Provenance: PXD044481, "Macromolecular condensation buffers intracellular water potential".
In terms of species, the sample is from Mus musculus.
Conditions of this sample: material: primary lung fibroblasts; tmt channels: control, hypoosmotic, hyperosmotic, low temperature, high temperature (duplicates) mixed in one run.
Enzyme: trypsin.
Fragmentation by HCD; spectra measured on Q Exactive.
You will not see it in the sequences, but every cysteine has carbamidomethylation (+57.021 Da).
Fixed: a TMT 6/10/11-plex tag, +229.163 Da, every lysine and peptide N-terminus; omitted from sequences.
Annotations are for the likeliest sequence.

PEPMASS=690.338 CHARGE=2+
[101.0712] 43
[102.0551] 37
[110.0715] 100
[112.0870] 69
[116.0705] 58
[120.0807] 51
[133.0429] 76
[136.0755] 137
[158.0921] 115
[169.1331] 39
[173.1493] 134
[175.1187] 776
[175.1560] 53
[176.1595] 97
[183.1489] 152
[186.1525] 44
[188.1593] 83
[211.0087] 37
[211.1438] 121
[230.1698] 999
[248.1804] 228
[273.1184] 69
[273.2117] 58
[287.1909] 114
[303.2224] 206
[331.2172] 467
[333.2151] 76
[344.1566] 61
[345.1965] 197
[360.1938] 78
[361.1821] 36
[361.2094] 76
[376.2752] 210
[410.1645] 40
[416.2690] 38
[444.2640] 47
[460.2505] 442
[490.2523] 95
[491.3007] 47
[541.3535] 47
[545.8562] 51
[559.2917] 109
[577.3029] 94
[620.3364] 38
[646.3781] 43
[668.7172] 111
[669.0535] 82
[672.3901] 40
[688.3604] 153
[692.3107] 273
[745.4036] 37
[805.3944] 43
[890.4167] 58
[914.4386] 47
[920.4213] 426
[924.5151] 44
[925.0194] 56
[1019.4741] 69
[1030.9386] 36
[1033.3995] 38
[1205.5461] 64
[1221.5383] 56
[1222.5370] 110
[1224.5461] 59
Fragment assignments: 102.06: Imm-E; 112.09: Imm-R-NH3; 158.09: y1-NH3; 175.12: y1; 230.17: tag ion; 273.12: y2-NH3; 333.22: a1; 344.16: y3-NH3; 361.18: y3; 361.21: b1; 460.25: y4; 490.25: b2; 688.36: y6; 692.31: b4; 805.39: b5; 890.42: y8; 920.42: b6; 1205.55: b9
First choice: MESDLDVADR
ID confidence: 0.99
Chemical formula: C53[13C]4H95N14[15N]O22S
Share of listed intensity explained: 48%
Bonds covered: 7 of 9
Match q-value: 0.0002
Organism: Mus musculus
Observed mass: 1378.661 Da
Order not shown by the fragments: S3-D4, A8-D9